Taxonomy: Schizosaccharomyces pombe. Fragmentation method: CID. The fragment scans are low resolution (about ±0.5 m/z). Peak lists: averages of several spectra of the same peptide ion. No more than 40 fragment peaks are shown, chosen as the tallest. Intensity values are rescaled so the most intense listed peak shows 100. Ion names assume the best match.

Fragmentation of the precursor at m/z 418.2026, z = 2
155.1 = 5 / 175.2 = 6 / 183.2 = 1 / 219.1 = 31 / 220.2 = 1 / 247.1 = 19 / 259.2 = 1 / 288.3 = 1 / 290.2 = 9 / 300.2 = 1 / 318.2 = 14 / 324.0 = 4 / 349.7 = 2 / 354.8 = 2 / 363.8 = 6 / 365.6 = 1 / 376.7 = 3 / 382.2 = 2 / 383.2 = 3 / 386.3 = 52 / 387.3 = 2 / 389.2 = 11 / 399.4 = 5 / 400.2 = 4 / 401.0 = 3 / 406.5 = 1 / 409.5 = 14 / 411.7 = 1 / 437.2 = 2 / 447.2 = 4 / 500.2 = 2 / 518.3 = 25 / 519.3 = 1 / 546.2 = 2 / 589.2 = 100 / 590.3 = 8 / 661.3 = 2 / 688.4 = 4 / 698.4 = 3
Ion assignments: 175.2: y1 +R | 389.2: y3 +VD | 518.3: y4 +E | 589.2: y5 +A | 688.4: y6 +V | 247.1: b2 +M(ox)V | 318.2: b3 +A | 447.2: b4 +E | 546.2: b5 +V | 661.3: b6 +D | 500.2: y4-H2O | 219.1: a2 | 290.2: y2 or a3 | 409.5: p-H2O(2+) | 519.3: y4 13C | 590.3: y5 13C
Best match: M(ox)VAEVDR, very high
Formula: C33H58N10O13S
Monoisotopic mass: 834.3906 Da
Intensity explained: 71%
Cleavages seen: 6 of 6
From protein: Elongation factor 3 (tef3, O94489)
Location: 859-865
Protein's organism: Schizosaccharomyces pombe
Residues whose order the peaks leave open: none